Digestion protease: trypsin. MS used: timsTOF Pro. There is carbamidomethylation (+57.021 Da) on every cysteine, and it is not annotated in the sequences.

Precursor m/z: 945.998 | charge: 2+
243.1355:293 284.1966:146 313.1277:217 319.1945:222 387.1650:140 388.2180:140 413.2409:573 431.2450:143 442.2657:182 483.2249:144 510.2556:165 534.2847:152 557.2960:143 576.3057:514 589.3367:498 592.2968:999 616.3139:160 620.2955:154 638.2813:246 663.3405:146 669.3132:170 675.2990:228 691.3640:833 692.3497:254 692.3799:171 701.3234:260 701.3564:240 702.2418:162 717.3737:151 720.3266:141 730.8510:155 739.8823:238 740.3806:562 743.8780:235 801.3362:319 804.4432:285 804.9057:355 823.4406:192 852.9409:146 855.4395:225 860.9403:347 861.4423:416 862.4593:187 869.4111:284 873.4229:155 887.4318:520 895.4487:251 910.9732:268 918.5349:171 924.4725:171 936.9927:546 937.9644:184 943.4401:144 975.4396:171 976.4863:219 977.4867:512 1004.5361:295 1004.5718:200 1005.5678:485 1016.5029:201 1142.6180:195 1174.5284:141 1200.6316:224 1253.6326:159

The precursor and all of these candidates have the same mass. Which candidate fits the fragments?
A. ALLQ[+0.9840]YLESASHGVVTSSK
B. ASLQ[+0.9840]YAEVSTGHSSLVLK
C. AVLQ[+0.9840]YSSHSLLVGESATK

AVLQ[+0.9840]YSSHSLLVGESATK, option C. Match counts for b and y ions: 0 for A, 0 for B and 13 for C.

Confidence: 0.99
Peak identities:
- y3, 319.1945
- y6, 592.2968
- y7, 691.3640
- y8, 804.4432
- y10, 1004.5718
- y14 2+, 739.8823
- y16 2+, 860.9403
- b3, 284.1966
- b4, 413.2409
- b5, 576.3057
- b6, 663.3405
- b8, 887.4318
- b11, 1200.6316
- y4-H2O, 388.2180
- b8-H2O, 869.4111
- parent-H2O 2+, 936.9927
- y16 2+ isotope, 861.4423